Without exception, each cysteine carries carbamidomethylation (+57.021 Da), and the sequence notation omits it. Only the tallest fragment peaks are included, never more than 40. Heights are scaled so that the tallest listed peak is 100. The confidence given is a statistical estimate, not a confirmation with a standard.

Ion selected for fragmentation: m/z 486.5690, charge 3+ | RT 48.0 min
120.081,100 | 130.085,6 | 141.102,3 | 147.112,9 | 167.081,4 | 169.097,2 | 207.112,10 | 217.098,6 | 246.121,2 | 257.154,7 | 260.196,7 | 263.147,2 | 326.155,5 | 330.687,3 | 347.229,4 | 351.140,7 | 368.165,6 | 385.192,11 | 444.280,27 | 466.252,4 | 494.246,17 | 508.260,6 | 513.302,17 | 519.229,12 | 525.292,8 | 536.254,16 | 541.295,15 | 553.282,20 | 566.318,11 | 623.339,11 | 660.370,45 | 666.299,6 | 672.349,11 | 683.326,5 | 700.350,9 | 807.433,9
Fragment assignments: 147.112: y1 +K, 260.196: y2 +L, 347.229: y3 +S, 444.280: y4 +P, 385.192: b3 +NNR, 553.282: b5 +PA, 700.350: b6 +F, 130.085: y1-NH3, 513.302: y5-H3PO4, 257.154: y5-H3PO4++, 660.370: y6-H3PO4, 330.687: y6-H3PO4++, 807.433: y7-H3PO4, 566.318: y10-H3PO4++, 623.339: y11-H3PO4++, 368.165: b3-NH3, 536.254: b5-NH3, 683.326: b6-NH3, 141.102: internal PA-CO, 169.097: internal PA, 120.081: immonium F
Possible identities:
1) NNRPAFFS[+79.9663]PSLK (confident, 99%)
Modifications: phosphorylation on S8
Calculated monoisotopic mass: 1456.6864 Da
Precursor error: -0.9 ppm
Matched intensity: 74%
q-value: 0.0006
From protein: Uncharacterized protein KIAA0930 (KIAA0930, Q6ICG6)
Protein positions: 297-308
Organism: Homo sapiens
Neutral mass: 1456.685 Da

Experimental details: Sample from Homo sapiens. Sample details: material: cancer cell line. Digestion of the proteins employed trypsin. For these measurements the instrument was Q Exactive Plus.